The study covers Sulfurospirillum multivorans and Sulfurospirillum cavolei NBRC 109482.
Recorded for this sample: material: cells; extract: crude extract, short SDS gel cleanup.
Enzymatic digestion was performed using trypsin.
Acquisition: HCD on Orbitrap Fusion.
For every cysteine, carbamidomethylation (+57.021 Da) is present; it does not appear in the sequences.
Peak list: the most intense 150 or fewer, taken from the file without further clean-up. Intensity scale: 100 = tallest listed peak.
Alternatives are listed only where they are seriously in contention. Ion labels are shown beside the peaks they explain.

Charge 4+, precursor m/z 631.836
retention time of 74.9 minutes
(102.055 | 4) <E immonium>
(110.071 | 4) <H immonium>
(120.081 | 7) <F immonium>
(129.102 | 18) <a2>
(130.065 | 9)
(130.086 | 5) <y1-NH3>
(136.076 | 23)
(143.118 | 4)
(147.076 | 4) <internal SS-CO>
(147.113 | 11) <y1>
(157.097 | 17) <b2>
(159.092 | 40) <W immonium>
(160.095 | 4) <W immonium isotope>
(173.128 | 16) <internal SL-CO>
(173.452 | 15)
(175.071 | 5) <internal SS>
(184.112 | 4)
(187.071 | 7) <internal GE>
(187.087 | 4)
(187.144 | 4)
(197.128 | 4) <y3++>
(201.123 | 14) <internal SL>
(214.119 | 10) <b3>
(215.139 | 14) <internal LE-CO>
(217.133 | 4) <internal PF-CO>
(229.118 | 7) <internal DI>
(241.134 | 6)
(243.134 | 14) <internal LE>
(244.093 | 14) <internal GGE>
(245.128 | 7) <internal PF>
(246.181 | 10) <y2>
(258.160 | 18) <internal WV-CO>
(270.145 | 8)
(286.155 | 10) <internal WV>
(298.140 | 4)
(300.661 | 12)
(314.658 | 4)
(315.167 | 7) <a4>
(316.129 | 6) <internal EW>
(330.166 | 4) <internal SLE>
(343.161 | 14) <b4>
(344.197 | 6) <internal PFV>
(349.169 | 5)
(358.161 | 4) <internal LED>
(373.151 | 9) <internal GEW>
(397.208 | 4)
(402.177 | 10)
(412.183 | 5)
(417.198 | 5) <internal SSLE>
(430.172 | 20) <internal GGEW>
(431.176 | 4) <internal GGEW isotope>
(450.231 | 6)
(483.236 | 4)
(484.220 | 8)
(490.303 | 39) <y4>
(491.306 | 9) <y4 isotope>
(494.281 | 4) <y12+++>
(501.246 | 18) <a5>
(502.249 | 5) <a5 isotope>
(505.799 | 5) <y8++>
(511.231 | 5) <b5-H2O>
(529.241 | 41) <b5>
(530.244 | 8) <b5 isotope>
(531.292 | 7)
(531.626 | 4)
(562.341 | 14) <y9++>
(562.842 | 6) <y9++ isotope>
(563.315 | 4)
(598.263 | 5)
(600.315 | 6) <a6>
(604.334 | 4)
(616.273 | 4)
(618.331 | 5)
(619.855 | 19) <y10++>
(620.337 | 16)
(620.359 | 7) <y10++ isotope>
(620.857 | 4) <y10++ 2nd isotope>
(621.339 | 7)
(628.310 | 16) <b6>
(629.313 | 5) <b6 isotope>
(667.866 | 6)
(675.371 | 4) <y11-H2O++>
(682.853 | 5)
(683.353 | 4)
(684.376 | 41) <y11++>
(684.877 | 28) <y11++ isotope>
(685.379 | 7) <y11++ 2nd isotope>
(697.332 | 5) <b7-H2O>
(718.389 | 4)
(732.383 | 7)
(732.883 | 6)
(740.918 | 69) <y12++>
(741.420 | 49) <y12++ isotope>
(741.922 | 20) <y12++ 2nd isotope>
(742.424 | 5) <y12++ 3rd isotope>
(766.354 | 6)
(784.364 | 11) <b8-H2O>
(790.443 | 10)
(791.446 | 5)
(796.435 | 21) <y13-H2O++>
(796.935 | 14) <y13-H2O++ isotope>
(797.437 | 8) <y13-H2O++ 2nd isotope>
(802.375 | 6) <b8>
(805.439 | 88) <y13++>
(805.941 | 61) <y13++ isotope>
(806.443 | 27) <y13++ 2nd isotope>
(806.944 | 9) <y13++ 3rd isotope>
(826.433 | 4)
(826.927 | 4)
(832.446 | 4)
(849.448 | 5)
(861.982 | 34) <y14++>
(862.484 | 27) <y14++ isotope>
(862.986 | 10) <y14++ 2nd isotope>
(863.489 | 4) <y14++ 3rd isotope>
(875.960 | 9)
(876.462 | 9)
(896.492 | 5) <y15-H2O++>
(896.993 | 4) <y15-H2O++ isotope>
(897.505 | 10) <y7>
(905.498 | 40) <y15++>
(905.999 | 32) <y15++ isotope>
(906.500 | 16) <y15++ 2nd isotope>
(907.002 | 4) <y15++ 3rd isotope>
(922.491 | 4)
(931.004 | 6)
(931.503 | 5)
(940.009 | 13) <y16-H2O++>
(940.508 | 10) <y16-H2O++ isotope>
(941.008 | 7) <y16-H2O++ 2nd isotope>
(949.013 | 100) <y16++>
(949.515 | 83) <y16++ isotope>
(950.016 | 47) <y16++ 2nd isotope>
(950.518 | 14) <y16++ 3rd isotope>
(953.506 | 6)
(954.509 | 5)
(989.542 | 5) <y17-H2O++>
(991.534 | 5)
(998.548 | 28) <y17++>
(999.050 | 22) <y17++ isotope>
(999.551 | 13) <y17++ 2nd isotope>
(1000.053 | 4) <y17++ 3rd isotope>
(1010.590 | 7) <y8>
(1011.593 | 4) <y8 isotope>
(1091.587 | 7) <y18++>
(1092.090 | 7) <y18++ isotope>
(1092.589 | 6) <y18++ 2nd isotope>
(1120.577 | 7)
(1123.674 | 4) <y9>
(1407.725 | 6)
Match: VGGEWVSSLELEDIINRHPFVK
Certainty: 0.99
PTMs: none; Elemental formula: C115H178N30O34; Organism: Sulfurospirillum multivorans